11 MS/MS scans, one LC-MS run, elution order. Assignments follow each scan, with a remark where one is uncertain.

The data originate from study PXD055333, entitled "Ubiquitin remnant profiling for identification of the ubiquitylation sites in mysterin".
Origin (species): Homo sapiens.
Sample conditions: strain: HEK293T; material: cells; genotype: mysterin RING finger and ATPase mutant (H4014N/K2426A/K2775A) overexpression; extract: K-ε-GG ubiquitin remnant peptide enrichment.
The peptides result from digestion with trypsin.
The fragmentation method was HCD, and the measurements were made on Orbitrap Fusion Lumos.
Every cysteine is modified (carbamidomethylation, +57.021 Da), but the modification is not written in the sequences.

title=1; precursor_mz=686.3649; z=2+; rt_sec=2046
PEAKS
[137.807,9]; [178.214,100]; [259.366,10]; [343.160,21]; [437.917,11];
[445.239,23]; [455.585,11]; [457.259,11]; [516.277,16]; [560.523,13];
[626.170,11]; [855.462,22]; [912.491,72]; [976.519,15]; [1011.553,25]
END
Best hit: TSATVGPK(gg)APSGGK
Match probability: 90%
Formula: C57H98N18O21; Precursor mass error: -0.1 ppm; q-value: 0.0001; Protein match: Histone H2AX (H2AX, P16104); Neutral mass: 1370.715 Da; Order not fixed by the main ion series: T1-T4, P7-K8, P10-K14
Assignments:
* 343.160 = b4-H2O
* 445.239 = y5
* 516.277 = y6
* 855.462 = y8
* 912.491 = y9
* 1011.553 = y10

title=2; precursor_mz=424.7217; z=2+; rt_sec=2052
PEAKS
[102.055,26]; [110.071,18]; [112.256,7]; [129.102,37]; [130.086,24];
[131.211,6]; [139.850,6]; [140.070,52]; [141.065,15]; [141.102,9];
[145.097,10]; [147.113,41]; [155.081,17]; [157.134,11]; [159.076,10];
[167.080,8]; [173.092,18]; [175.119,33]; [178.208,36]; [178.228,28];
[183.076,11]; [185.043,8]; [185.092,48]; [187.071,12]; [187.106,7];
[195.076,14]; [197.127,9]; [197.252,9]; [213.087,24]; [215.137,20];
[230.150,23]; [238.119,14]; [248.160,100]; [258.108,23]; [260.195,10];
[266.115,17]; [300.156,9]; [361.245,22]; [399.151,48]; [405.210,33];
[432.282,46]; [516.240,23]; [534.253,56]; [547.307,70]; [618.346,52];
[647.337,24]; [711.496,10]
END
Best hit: ETADAITK
Match probability: 98%
Formula: C35H61N9O15; Precursor mass error: +0.2 ppm; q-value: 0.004; Protein match: Receptor expression-enhancing protein 5 (REEP5, Q00765); Neutral mass: 847.429 Da; Order not fixed by the main ion series: E1-T2
Assignments:
* 102.055 = a1
* 129.102 = y1-H2O
* 130.086 = y1-NH3
* 145.097 = int. TA-CO
* 147.113 = y1
* 155.081 = int. TA-H2O
* 159.076 = int. AD-CO
* 173.092 = int. TA
* 187.071 = int. AD
* 197.127 = int. IT-H2O
* 213.087 = b2-H2O
* 215.137 = int. IT
* 230.150 = y2-H2O
* 248.160 = y2
* 258.108 = int. ADA
* 300.156 = int. DAI
* 361.245 = y3
* 399.151 = b4-H2O
* 432.282 = y4
* 547.307 = y5
* 618.346 = y6

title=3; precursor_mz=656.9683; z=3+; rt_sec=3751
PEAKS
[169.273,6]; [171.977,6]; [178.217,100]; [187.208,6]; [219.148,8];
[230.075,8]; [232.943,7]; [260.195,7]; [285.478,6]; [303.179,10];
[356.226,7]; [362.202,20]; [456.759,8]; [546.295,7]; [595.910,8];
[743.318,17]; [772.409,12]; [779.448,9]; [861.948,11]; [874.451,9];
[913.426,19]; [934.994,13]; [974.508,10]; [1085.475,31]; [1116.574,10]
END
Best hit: DNQGNLK(gg)GDGLCCYLK
Match probability: 90%
Formula: C80H129N25O29S2; Precursor mass error: +0.1 ppm; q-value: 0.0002; Protein match: 17S U2 SnRNP complex component HTATSF1 (HTATSF1, O43719); Neutral mass: 1967.883 Da; Order not fixed by the main ion series: D1-N2, Q3-K7, G8-D9, G10-L11, C12-Y14, L15-K16
Assignments:
* 230.075 = b2
* 260.195 = y2
* 743.318 = y5
* 913.426 = y7
* 1085.475 = y9

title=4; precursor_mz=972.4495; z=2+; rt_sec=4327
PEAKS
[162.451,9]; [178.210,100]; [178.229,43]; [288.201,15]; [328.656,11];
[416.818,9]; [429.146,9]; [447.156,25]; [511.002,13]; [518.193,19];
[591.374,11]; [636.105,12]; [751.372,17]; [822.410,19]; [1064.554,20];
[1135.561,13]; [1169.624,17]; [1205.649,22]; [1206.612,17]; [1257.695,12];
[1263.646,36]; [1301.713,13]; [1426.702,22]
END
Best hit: (ac)-MESGAYGAAK(gg)AGGSFDLR
Match probability: 90%
Formula: C82H126N24O29S; Precursor mass error: +0.1 ppm; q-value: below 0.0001; Protein match: Synaptogyrin-2 (SYNGR2, O43760); Neutral mass: 1942.884 Da; Order not fixed by the main ion series: M1-G4, G12-D16, L17-R18
Assignments:
* 288.201 = y2
* 429.146 = b4-H2O
* 447.156 = b4
* 518.193 = b5
* 751.372 = y7
* 822.410 = y8
* 1064.554 = y9
* 1206.612 = y11
* 1263.646 = y12
* 1426.702 = y13

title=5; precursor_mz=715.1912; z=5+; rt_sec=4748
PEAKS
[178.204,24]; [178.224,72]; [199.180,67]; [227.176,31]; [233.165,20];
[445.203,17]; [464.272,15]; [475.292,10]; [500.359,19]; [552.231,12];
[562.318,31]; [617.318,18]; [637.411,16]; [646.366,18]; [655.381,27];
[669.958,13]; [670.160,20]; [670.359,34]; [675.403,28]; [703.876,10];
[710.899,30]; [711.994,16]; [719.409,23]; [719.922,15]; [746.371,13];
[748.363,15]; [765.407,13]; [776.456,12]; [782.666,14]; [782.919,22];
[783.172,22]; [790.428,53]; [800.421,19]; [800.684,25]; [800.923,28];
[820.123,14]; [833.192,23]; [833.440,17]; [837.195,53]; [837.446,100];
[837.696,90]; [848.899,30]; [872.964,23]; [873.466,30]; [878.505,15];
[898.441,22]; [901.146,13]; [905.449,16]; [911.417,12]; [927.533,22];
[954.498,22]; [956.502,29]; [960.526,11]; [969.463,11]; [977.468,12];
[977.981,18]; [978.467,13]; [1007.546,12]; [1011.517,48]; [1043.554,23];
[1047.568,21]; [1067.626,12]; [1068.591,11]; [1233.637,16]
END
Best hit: LIFAGKQLEDGRTLSDYNIQK(gg)ESTLHLVLR
Match probability: 90%
Formula: C158H259N45O49; Precursor mass error: +1.1 ppm; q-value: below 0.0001; Neutral mass: 3570.920 Da; Order not fixed by the main ion series: F3-L8, E9-D16, E22-L25, L27-R30
Assignments:
* 199.180 = a2
* 227.176 = b2
* 500.359 = y4
* 637.411 = y5
* 646.366 = y10-H2O 2+
* 655.381 = y10 2+
* 669.958 = y28 5+
* 670.160 = y28 5+ iso1
* 670.359 = y28 5+ iso2
* 710.899 = y11-NH3 2+
* 719.409 = y11 2+
* 872.964 = b16 2+
* 873.466 = b16 2+ iso1
* 901.146 = y22 3+
* 954.498 = b17 2+
* 1011.517 = b18 2+
* 1067.626 = y9

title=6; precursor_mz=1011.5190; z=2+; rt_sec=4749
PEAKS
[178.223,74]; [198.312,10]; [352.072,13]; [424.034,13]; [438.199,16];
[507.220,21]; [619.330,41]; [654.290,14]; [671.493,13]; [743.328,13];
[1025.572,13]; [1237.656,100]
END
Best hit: (pyro)-QGAPTSFLPPEASQLKPDR
Match probability: 60%
Competing matches: something else, 40%
Neutral mass: 2021.023 Da
Assignments:
* 438.199 = b5
* 507.220 = b6-H2O
* 619.330 = y11 2+
* 654.290 = b7-H2O
* 1237.656 = y11

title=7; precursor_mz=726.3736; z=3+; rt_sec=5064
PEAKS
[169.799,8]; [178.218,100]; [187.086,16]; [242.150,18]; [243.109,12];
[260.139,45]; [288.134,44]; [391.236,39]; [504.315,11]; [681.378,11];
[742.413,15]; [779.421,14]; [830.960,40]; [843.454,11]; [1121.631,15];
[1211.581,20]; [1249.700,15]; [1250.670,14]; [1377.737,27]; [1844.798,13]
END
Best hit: TWNDPSVQQDIK(gg)FLPFK
Match probability: 90%
Formula: C101H149N25O29; Precursor mass error: +1.7 ppm; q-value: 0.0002; Protein match: Endoplasmic reticulum chaperone BiP (HSPA5, P11021); Neutral mass: 2176.099 Da; Order not fixed by the main ion series: T1-W2, N3-D4, P5-V7, D10-F13, P15-K17
Assignments:
* 260.139 = a2
* 288.134 = b2
* 391.236 = y3
* 504.315 = y4
* 830.960 = y13 2+
* 1121.631 = y8
* 1249.700 = y9
* 1377.737 = y10

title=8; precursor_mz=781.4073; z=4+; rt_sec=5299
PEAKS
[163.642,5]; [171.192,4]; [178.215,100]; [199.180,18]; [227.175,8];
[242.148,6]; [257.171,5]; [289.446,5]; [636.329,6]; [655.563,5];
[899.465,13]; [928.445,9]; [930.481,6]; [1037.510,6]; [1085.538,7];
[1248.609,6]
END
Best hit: IITFTK(gg)NNQFQALLQYADPVNAHYAK
Match probability: 60%
Competing matches: something else, 40%
Neutral mass: 3121.600 Da
Assignments:
* 199.180 = a2
* 227.175 = b2
* 899.465 = y8
* 1085.538 = y10
* 1248.609 = y11

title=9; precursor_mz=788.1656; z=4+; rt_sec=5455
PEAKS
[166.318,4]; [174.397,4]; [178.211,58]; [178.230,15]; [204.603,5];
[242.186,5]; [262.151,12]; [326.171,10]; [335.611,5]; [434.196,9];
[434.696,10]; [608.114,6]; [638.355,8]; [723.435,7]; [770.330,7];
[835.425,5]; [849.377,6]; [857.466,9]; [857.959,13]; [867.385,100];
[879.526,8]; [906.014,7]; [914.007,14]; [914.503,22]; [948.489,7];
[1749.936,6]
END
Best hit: LKPGDLVGVNK(gg)DSYLILETLPTEYDSR
Match probability: 90%
Formula: C140H225N35O47; Precursor mass error: +1.3 ppm; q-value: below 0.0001; Protein match: 26S proteasome regulatory subunit 6A (PSMC3, P17980); Neutral mass: 3148.633 Da; Order not fixed by the main ion series: L1-K2, P3-V7, G8-V9, N10-L15, L17-L20, T22-D25, S26-R27
Assignments:
* 242.186 = b2
* 262.151 = y2
* 434.196 = y7 2+
* 434.696 = y7 2+ iso1
* 723.435 = b7
* 770.330 = y6
* 849.377 = y7-H2O
* 857.466 = b15 2+
* 867.385 = y7
* 879.526 = b9
* 914.007 = b16 2+
* 914.503 = b16 2+ iso1

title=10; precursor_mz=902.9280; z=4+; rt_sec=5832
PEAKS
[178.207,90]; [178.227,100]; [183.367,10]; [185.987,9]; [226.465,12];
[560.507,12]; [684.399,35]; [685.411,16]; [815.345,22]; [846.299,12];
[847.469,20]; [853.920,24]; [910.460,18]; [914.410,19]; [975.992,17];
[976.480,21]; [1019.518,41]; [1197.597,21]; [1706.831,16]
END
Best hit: AEGSDVANAVLDGADCIMLSGETAK(gg)GDYPLEAVR
Match probability: 60%
Competing matches: something else, 40%
Neutral mass: 3607.683 Da
Assignments:
* 684.399 = y6
* 815.345 = b9
* 847.469 = y7
* 853.920 = y15 2+
* 910.460 = y16 2+
* 914.410 = b10
* 975.992 = y17 2+
* 1019.518 = y9
* 1706.831 = y15

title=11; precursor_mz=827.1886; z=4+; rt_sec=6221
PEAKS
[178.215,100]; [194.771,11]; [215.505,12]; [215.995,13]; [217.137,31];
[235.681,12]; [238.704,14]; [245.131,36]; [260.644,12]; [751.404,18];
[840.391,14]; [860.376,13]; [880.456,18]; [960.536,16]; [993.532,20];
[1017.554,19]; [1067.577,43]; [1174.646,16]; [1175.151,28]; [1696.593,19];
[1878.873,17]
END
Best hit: MLVDDIGDVTITNDGATILK(gg)LLEVEHPAAK
Match probability: 60%
Competing matches: something else, 40%
Neutral mass: 3304.725 Da
Assignments:
* 217.137 = a2
* 245.131 = b2
* 751.404 = y7
* 880.456 = y8
* 993.532 = y9
* 1067.577 = y19 2+
* 1174.646 = y21 2+
* 1175.151 = y21 2+ iso1